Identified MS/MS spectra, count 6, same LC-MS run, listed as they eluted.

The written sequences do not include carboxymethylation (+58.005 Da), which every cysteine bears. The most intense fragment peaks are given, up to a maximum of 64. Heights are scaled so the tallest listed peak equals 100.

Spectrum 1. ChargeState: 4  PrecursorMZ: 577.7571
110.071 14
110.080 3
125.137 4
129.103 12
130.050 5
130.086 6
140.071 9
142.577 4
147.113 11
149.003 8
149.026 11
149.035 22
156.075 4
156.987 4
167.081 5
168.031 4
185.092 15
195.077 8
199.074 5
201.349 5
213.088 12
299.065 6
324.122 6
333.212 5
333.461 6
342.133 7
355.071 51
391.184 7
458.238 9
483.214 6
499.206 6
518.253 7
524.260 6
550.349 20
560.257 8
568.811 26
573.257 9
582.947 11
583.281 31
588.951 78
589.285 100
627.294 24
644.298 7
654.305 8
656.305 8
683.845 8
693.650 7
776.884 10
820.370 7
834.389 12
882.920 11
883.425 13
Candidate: (-17.03)-QTESDPDADRTTLNHADHSSK (99%)
Interpreted peaks: 110.071 [immonium H], 129.103 [y1-H2O], 130.086 [y1-NH3], 147.113 [y1], 185.092 [a2], 195.077 [b2-H2O], 213.088 [b2], 324.122 [b3-H2O], 342.133 [b3], 391.184 [y7²⁺], 458.238 [y4], 518.253 [y14³⁺], 573.257 [y5], 588.951 [y16³⁺], 589.285 [y16³⁺ M+1], 627.294 [y17³⁺], 644.298 [y6], 656.305 [y18³⁺], 683.845 [y12²⁺], 776.884 [y14²⁺], 834.389 [y15²⁺], 882.920 [y16²⁺], 883.425 [y16²⁺ M+1]

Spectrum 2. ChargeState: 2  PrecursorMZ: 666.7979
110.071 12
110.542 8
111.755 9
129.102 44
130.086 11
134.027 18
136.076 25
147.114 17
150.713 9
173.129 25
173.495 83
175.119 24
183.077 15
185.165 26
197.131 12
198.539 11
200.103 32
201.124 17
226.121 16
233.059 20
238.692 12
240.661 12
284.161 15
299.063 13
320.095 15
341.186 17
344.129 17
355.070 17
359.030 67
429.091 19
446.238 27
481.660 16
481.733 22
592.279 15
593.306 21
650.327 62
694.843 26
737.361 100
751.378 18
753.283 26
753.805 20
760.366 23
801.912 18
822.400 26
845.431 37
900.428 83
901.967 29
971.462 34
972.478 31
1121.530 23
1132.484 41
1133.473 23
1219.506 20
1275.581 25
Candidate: LSCAYSGFSSPR (99%)
Interpreted peaks: 136.076 [immonium Y], 173.129 [a2], 175.119 [y1], 201.124 [b2], 320.095 [int(SCA)], 344.129 [b3-H2O], 446.238 [y4], 593.306 [y5], 650.327 [y6], 737.361 [y7], 900.428 [y8], 971.462 [y9], 1132.484 [y10], 1219.506 [y11]

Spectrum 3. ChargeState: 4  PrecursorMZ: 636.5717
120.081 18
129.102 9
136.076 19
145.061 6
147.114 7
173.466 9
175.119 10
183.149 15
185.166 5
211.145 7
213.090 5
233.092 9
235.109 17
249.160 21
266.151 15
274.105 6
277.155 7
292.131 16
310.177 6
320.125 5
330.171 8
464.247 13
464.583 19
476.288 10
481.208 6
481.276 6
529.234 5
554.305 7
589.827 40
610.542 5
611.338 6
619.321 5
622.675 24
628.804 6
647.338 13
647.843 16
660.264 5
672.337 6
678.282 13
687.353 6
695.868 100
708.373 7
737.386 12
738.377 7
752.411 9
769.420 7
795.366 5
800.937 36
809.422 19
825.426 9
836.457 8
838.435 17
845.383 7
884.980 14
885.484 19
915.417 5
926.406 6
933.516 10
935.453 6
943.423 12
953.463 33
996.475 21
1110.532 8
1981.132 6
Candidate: DFTNEAPPAPLPDASASPLSPHRR (90%)
Interpreted peaks: 120.081 [immonium F], 175.119 [y1], 183.149 [int(PL-CO)], 211.145 [int(PL)], 213.090 [int(PD)], 235.109 [a2], 266.151 [int(APP)], 274.105 [int(DAS)], 464.247 [y13³⁺], 464.583 [y13³⁺ M+1], 476.288 [int(PPAPL)], 554.305 [y10²⁺], 589.827 [y11²⁺], 622.675 [y18³⁺], 647.338 [y12²⁺], 647.843 [y12²⁺ M+1], 660.264 [b6-H2O], 678.282 [b6], 687.353 [y13-NH3²⁺], 695.868 [y13²⁺], 752.411 [y14²⁺], 800.937 [y15²⁺], 836.457 [y16²⁺], 884.980 [y17²⁺], 885.484 [y17²⁺ M+1], 926.406 [b9-NH3], 933.516 [y18²⁺], 943.423 [b9]

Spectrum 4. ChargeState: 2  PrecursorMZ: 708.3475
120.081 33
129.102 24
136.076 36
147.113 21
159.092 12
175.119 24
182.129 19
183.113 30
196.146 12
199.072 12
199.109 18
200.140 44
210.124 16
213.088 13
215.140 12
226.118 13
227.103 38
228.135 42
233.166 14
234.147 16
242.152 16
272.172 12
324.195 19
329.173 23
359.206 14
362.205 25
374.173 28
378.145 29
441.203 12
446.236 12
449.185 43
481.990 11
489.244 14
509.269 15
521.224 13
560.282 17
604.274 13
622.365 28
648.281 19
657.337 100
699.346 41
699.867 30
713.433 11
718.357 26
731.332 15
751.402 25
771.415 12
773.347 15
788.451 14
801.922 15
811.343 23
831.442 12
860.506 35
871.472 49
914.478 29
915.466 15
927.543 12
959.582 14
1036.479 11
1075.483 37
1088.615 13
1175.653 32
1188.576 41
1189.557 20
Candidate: QVLCYELFQSK (99%)
Interpreted peaks: 120.081 [immonium F], 129.102 [y1-H2O], 136.076 [immonium Y], 147.113 [y1], 200.140 [a2], 210.124 [b2-H2O], 228.135 [b2], 234.147 [y2], 324.195 [b3-NH3], 362.205 [y3], 509.269 [y4], 622.365 [y5], 648.281 [b5-NH3], 699.346 [precursor-H2O²⁺], 751.402 [y6], 914.478 [y7], 1036.479 [b8-H2O], 1075.483 [y8], 1188.576 [y9]

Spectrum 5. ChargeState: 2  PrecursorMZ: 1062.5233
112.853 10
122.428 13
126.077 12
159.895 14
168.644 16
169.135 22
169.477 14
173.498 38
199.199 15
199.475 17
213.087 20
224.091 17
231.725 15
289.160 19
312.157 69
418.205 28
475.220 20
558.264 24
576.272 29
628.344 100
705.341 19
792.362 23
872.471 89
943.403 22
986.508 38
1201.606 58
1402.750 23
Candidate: DPVYTFSISQNPFPIENR (99%)
Interpreted peaks: 213.087 [b2], 289.160 [y2], 312.157 [b3], 418.205 [y3], 475.220 [b4], 558.264 [b5-H2O], 576.272 [b5], 628.344 [y5], 792.362 [b7-H2O], 872.471 [y7], 986.508 [y8], 1201.606 [y10]

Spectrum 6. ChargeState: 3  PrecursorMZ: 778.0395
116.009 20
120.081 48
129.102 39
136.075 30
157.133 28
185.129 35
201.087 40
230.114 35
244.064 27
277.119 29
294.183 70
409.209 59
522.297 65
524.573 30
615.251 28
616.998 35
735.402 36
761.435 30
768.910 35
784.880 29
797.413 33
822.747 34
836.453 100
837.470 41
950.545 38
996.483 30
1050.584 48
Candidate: ALTQACGYSEAETLTNVLDFK (90%)
Interpreted peaks: 120.081 [immonium F], 129.102 [y1-H2O], 136.075 [immonium Y], 157.133 [a2], 185.129 [b2], 201.087 [int(EA)], 230.114 [int(TQ)], 294.183 [y2], 409.209 [y3], 522.297 [y4], 735.402 [y6], 836.453 [y7], 1050.584 [y9]

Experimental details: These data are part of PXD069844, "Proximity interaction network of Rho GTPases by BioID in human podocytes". The sample comes from Homo sapiens. Doxycycline-induced BirA-Rho GTPase, 50 uM biotin 16 h, RIPA lysis, streptavidin pulldown, gel stacking band, trypsin digestion, nanoLC 3 h gradient, Orbitrap Fusion HCD, Mascot search. The sample: material: immortalized podocytes, streptavidin pulldown; treatment: BioID bait Rac1; genotype: nucleotide-free mutant. Proteolysis was carried out with trypsin. These spectra were measured on Orbitrap Fusion.